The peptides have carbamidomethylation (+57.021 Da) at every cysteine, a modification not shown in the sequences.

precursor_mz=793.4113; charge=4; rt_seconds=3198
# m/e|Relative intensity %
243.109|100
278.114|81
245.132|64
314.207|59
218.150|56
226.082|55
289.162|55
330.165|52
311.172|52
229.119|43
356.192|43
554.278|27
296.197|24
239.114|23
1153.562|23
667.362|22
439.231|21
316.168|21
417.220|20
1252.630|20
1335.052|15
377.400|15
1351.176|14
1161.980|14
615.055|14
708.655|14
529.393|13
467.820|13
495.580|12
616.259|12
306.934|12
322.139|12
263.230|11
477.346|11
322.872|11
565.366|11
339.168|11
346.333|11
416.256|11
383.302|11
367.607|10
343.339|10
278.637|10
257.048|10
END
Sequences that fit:
* VITLDTNFSPVNQLYNVVELEDIHQNR (prob. 0.90)
PTMs: none | Elemental formula: C140H220N38O46 | Mass error: +3.7 ppm | Bond coverage: 7 of 26 | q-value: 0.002 | Order taken from the database: V1-T3, L4-V17, E19-D22, N26-R27
Matched peaks: 314.207 [b3] | 289.162 [y2] | 330.165 [int. TLD] | 311.172 [int. PVN] | 356.192 [int. NQL] | 554.278 [y4] | 296.197 [b3-H2O] | 1153.562 [y9] | 667.362 [y5] | 439.231 [int. PVNQ] | 417.220 [y3] | 1252.630 [y10]

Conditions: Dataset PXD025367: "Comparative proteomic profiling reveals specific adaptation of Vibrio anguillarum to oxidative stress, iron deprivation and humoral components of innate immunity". For digestion, trypsin was used. Instrument: Q Exactive; fragmentation: HCD.